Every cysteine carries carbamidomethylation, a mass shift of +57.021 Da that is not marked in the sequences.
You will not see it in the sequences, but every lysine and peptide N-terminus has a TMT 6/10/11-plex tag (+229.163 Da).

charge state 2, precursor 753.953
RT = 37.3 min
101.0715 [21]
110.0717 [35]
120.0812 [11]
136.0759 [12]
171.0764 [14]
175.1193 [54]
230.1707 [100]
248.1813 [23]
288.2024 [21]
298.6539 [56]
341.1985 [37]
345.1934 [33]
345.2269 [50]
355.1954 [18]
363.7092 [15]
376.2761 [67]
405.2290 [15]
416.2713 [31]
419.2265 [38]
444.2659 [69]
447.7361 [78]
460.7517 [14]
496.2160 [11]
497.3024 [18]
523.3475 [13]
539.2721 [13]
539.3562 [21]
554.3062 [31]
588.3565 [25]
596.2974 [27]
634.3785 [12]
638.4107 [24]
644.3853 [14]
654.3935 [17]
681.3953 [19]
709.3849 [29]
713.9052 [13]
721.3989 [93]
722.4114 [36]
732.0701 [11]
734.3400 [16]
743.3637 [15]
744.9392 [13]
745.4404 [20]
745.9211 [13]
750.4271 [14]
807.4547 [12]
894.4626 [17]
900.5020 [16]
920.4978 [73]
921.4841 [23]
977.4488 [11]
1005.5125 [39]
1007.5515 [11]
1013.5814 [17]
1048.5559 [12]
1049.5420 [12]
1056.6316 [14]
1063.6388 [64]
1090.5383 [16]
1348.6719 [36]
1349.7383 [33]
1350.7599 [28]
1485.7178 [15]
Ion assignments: y1 at 376.2761 | y3 at 638.4107 | y7 at 1063.6388 | b1 at 345.1934 | b2 at 444.2659 | a2 at 416.2713 | precursor-18^2 at 744.9392 | precursor-17^2 at 745.4404 | immonium Q at 101.0715 | immonium Y at 136.0759 | whole tag at 230.1707
Possible sequences:
#1 DVPQSIVYK 0.90
PTMs: only the fixed ones; Bonds covered: 4 of 8; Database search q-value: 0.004; Neutral mass: 1505.891 Da; Order not fixed by the main ion series: P3-I6, V7-Y8

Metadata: Organism: Rattus norvegicus. Recorded for this sample: material: adenohypophysis; multiplexed conditions: negative control and GnRH (gonadorelin) treated. The proteins were cleaved with trypsin. The fragmentation method was HCD, and the measurements were made on Q Exactive HF.